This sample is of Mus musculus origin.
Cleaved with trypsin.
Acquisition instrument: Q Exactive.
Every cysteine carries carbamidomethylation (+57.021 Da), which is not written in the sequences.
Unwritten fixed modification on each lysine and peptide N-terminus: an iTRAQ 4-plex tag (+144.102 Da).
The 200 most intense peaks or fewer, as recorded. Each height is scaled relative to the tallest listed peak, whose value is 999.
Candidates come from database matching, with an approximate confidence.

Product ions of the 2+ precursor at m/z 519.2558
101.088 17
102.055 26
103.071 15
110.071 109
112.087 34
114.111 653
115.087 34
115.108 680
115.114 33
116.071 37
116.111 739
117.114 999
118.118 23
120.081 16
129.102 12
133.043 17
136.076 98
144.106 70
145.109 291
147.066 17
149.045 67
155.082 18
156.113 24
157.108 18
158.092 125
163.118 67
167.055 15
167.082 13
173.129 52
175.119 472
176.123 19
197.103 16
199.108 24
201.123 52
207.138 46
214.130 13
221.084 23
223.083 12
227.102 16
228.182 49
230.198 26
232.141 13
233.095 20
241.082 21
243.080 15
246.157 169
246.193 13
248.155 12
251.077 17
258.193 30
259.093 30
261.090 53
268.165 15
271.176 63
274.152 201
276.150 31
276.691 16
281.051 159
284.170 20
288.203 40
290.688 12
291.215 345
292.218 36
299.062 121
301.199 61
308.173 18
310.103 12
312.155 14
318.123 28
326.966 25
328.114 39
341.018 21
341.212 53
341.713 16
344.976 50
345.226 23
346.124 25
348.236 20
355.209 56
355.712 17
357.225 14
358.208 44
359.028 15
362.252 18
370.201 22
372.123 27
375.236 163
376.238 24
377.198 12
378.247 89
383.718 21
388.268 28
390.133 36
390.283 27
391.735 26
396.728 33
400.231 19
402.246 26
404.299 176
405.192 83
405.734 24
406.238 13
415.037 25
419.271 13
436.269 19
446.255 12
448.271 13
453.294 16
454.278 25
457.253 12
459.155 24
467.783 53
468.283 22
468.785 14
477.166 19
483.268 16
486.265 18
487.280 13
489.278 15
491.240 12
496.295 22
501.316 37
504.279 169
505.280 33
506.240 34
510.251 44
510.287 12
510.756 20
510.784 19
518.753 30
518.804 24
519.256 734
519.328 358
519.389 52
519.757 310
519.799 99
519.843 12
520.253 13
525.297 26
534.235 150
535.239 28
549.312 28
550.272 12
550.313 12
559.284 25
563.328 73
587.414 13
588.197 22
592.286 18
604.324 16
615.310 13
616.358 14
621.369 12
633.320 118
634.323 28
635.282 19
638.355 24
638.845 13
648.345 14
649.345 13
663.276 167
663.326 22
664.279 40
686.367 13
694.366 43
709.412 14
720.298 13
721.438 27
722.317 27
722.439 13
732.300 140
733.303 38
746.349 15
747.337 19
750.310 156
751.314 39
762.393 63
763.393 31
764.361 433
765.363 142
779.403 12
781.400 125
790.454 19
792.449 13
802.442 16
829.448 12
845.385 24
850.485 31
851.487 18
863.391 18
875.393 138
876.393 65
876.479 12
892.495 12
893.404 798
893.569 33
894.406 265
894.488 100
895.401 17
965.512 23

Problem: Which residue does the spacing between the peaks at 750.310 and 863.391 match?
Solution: Measured gap 113.081 versus residue mass 113.084: a match to leucine or isoleucine (L/I).

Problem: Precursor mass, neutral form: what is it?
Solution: 1036.497 Da, i.e. (m/z − 1.00728) × 2.

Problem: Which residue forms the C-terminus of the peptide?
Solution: Arginine, i.e. R.

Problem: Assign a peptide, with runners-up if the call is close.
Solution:
1) EMEESIR | high

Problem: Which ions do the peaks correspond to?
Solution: 102.055 = imm E | 112.087 = imm R-NH3 | 114.111 = reporter ion | 115.108 = reporter ion | 115.114 = reporter ion | 116.111 = reporter ion | 117.114 = reporter ion | 118.118 = reporter ion M+1 | 145.109 = tag ion | 157.108 = y1-H2O | 158.092 = y1-NH3 | 175.119 = y1 | 176.123 = y1 M+1 | 246.157 = a1 | 271.176 = y2-NH3 | 274.152 = b1 | 288.203 = y2 | 328.114 = EES-H2O internal | 346.124 = EES internal | 357.225 = y3-H2O | 358.208 = y3-NH3 | 372.123 = MEE-H2O internal | 375.236 = y3 | 376.238 = y3 M+1 | 377.198 = a2 | 390.133 = MEE internal | 405.192 = b2 | 477.166 = MEES internal | 486.265 = y4-H2O | 504.279 = y4 | 505.280 = y4 M+1 | 506.240 = a3 | 510.251 = p-H2O 2+ | 510.756 = p-H2O 2+ M+1 | 519.256 = p 2+ | 519.757 = p 2+ M+1 | 534.235 = b3 | 535.239 = b3 M+1 | 615.310 = y5-H2O | 633.320 = y5 | 634.323 = y5 M+1 | 635.282 = a4 | 663.276 = b4 | 664.279 = b4 M+1 | 722.317 = a5 | 732.300 = b5-H2O | 733.303 = b5-H2O M+1 | 746.349 = y6-H2O | 747.337 = y6-NH3 | 750.310 = b5 | 751.314 = b5 M+1 | 764.361 = y6 | 765.363 = y6 M+1 | 845.385 = b6-H2O | 863.391 = b6